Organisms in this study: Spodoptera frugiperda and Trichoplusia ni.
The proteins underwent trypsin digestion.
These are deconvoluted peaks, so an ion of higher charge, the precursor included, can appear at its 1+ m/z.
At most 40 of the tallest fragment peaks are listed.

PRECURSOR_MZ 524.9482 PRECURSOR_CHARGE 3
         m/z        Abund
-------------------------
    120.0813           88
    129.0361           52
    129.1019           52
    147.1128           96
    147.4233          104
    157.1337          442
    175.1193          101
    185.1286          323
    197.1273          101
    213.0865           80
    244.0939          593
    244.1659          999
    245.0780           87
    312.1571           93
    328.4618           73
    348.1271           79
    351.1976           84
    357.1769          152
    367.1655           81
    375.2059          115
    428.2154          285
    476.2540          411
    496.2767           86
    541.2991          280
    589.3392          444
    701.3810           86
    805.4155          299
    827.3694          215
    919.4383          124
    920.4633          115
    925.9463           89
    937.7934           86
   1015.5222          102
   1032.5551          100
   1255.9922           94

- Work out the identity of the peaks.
  147.11 -> y1 +K, 244.17 -> y2 +P, 375.21 -> y3 +M, 476.25 -> y4 +T, 589.34 -> y5 +I, 805.42 -> y7 +SE, 185.13 -> b2 +AL, 428.22 -> b4 +DQ, 541.30 -> b5 +I, 129.10 -> y1-H2O, 1015.52 -> y9-NH3, 157.13 -> a2, 244.09 -> internal DQ, 357.18 -> internal LDQ

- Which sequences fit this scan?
  ALDQILNSEITMPK
Reliability: 99%

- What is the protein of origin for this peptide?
  Pentatricopeptide repeat-containing protein 2, mitochondrial-like (LOC113504744, A0A7E5WRQ0, Trichoplusia ni), residues 339 to 352.

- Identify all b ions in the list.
  b2, b4 and b5.